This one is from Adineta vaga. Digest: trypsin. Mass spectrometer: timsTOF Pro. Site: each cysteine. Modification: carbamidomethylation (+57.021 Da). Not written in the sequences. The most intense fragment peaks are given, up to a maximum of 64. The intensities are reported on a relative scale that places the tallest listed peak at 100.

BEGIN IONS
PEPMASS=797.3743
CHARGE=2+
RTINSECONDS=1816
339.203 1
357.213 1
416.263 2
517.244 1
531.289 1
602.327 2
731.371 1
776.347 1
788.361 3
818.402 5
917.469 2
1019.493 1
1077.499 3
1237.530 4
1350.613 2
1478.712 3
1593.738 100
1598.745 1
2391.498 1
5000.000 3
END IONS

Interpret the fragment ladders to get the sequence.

At charge 2+, a precursor m/z of 797.3743 gives a neutral mass of 1592.734 Da.

Reading the y ions from the C-terminus, with water plus a proton (19.018) as the start:
y ion 416.263: +397.245 = a stretch that the mass alone does not identify
y ion 531.289: +115.026 = D
y ion 602.327: +71.038 = A
y ion 731.371: +129.044 = E
y ion 818.402: +87.031 = S
y ion 917.469: +99.067 = V
y ion 1077.499: +160.030 = C(+57.02)
y ion 1237.530: +160.031 = C(+57.02)
y ion 1350.613: +113.083 = L/I
y ion 1478.712: +128.099 = K
The whole peptide (MH+) lies 115.03 above the last y ion, matching D

From the N-terminus, the b series, with one proton (1.007) as its origin:
b ion 357.213: +356.206 = a stretch that the mass alone does not identify
b ion 517.244: +160.031 = C(+57.02)
b ion 776.347: +259.103 = a gap, perhaps C(+57.02) + V, or M + Q

That gives DKLCCVSEAD(397.245 Da); these steps do not settle the rest. Mass does not tell L from I, so L stands for either.

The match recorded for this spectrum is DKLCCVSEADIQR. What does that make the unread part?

397.245: IQR, 397.244 by calculation
The whole peptide comes to 1592.729 Da, against 1592.734 measured.

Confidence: very high, 99%
Peak identities:
m/z 339.203: b3-H2O
m/z 357.213: b3
m/z 416.263: y3
m/z 517.244: b4
m/z 531.289: y4
m/z 602.327: y5
m/z 731.371: y6
m/z 776.347: b6
m/z 788.361: precursor-H2O^2+
m/z 818.402: y7
m/z 917.469: y8
m/z 1077.499: y9
m/z 1237.530: y10
m/z 1350.613: y11
m/z 1478.712: y12
m/z 1593.738: precursor